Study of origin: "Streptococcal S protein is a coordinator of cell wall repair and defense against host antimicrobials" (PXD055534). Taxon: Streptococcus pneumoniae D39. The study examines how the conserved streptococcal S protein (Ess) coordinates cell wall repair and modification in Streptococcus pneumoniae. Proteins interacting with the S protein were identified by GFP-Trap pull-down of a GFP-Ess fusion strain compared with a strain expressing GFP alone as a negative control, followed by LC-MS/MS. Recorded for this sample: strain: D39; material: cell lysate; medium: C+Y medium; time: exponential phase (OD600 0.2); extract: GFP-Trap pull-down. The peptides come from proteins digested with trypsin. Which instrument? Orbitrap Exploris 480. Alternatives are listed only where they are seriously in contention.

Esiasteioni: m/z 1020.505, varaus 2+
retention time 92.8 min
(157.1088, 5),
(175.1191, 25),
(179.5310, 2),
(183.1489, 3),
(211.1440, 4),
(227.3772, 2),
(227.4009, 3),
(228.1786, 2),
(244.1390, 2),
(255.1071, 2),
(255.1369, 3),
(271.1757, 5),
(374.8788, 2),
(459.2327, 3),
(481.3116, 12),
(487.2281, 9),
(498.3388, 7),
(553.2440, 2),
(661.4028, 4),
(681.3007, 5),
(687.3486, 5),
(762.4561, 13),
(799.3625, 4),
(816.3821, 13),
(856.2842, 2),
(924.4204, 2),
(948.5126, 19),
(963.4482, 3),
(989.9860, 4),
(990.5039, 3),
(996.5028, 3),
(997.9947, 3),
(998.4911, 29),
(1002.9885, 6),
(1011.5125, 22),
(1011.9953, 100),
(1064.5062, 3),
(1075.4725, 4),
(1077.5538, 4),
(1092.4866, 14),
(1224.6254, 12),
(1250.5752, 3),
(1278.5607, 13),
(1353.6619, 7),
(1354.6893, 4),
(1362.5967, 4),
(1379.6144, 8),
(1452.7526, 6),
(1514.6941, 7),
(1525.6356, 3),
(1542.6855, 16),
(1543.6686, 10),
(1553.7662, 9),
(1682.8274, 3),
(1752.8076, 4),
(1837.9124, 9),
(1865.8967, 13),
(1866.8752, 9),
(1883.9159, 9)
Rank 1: RSNETVEFEGETYPLIR - 99%
Modified residues: none; Monoisotopic mass: 2038.9960 Da; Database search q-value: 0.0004; Taxon: Streptococcus pneumoniae; Observed mass: 2038.995 Da
Matched peaks:
precursor-NH3++	1011.9953
y1	175.1191
precursor-H2O++	1011.5125
y8	948.5126
b13	1542.6855
b9	1092.4866
b7	816.3821
b11	1278.5607
y6	762.4561
b16	1865.8967
y4-NH3	481.3116
y10	1224.6254
y16-NH3	1866.8752
y16	1883.9159
b4	487.2281
y13	1553.7662
b12	1379.6144
y11	1353.6619
y4	498.3388
y12	1452.7526
y1-H2O	157.1088
b6	687.3486
y2-NH3	271.1757
b12-H2O++	681.3007
b15	1752.8076
b7-NH3	799.3625
internal PL	211.1440
y9	1077.5538
y5	661.4028
b12-NH3	1362.5967
b9-NH3	1075.4725
a9	1064.5062
b8	963.4482
internal PL-CO	183.1489
b13-NH3	1525.6356
y14	1682.8274
a4	459.2327
b2	244.1390